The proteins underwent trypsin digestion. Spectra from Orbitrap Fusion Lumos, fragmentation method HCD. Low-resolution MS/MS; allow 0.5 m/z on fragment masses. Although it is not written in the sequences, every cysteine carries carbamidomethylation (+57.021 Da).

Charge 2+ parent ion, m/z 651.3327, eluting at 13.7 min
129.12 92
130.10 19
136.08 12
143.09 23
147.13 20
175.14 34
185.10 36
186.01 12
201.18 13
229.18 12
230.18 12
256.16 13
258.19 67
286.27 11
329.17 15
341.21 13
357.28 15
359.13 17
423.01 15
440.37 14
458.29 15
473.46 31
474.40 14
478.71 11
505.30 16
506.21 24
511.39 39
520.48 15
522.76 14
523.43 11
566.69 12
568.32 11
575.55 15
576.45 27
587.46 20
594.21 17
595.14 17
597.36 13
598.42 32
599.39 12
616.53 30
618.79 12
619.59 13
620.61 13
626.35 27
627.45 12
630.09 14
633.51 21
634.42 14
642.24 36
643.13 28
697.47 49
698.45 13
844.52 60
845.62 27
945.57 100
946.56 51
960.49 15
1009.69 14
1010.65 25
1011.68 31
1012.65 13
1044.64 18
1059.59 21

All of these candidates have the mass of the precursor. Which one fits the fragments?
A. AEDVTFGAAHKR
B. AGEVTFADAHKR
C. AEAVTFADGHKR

B
Match counts for b and y ions: 4 for A, 16 for B and 4 for C.

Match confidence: secure
What each peak is:
- y1, 175.14
- y3, 440.37
- y4, 511.39
- y5, 626.35
- y6, 697.47
- y7, 844.52
- y7++, 423.01
- y8, 945.57
- y8++, 473.46
- y9, 1044.64
- b2, 129.12
- b3, 258.19
- b4, 357.28
- b5, 458.29
- y2-NH3, 286.27
- a4, 329.17
- y10++ or b6-H2O, 587.46
- p-H2O++, 642.24
- y5 isotope, 627.45
- y6 isotope, 698.45
- y7 isotope, 845.62
- y8 isotope, 946.56